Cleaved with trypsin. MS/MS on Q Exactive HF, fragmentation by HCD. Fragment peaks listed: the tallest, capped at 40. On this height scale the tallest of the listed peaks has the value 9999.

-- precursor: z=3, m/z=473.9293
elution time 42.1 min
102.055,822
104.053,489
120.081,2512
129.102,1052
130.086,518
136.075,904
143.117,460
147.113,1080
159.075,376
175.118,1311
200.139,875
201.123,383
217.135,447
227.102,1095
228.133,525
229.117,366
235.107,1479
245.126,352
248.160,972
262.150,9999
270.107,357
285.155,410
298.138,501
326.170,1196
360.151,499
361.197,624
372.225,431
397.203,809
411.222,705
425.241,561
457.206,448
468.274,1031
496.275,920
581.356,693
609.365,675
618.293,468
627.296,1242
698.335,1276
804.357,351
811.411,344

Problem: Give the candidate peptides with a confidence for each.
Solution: APEVVLLASEYTK
P(correct): 99%

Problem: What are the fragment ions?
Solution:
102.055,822 Imm-E
104.053,489 n/a
120.081,2512 n/a
129.102,1052 y1-18
130.086,518 y1-17
136.075,904 Imm-Y
143.117,460 n/a
147.113,1080 y1
159.075,376 n/a
175.118,1311 n/a
200.139,875 n/a
201.123,383 n/a
217.135,447 n/a
227.102,1095 n/a
228.133,525 n/a
229.117,366 n/a
235.107,1479 n/a
245.126,352 n/a
248.160,972 y2
262.150,9999 n/a
270.107,357 n/a
285.155,410 n/a
298.138,501 b3
326.170,1196 internal PEV
360.151,499 n/a
361.197,624 n/a
372.225,431 n/a
397.203,809 b4
411.222,705 y3
425.241,561 internal PEVV
457.206,448 n/a
468.274,1031 n/a
496.275,920 b5
581.356,693 n/a
609.365,675 b6
618.293,468 n/a
627.296,1242 y5
698.335,1276 y6
804.357,351 n/a
811.411,344 y7